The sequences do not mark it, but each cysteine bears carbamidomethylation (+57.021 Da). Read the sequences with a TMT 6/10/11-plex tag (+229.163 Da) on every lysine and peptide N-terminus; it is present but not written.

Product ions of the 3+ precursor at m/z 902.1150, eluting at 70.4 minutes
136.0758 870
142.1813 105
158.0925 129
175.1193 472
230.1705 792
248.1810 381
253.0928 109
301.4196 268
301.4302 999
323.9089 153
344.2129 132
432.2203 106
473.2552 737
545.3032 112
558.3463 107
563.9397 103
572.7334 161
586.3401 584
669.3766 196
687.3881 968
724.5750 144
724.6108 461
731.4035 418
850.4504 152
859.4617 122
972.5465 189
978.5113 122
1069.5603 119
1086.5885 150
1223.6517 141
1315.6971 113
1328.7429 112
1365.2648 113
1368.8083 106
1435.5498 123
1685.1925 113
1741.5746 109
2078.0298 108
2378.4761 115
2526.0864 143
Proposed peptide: NELTYQMEQDHNLQSVLQER
Assignment confidence: 99%
Close rivals: none in contention
PTMs: only the fixed ones
Chemical formula: C111[13C]4H183N32[15N]O40S
Precursor mass error: +3.9 ppm
Share of listed intensity explained: 63%
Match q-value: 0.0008
Source protein: ATP-dependent RNA helicase A (Dhx9, O70133)
Species: Mus musculus
Residues whose order the peaks leave open: M7-D10, S15-V16, Q18-E19
Interpreted peaks:
mz,ion
175.1193,y1 +R
432.2203,y3 +QE
545.3032,y4 +L
731.4035,y6 +SV
859.4617,y7 +Q
972.5465,y8 +L
1086.5885,y9 +N
1223.6517,y10 +H
344.2129,b1 +N
473.2552,b2 +E
586.3401,b3 +L
687.3881,b4 +T
850.4504,b5 +Y
978.5113,b6 +Q
158.0925,y1-NH3
1069.5603,y9-NH3
669.3766,b4-H2O
558.3463,a3
253.0928,int. DH
136.0758,Y immonium
230.1705,cleaved tag

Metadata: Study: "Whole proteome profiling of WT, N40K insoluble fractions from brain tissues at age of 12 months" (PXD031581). The sample is from Mus musculus. The peptides come from proteins digested with trypsin. The instrument in this experiment was Q Exactive HF; ions were fragmented by HCD.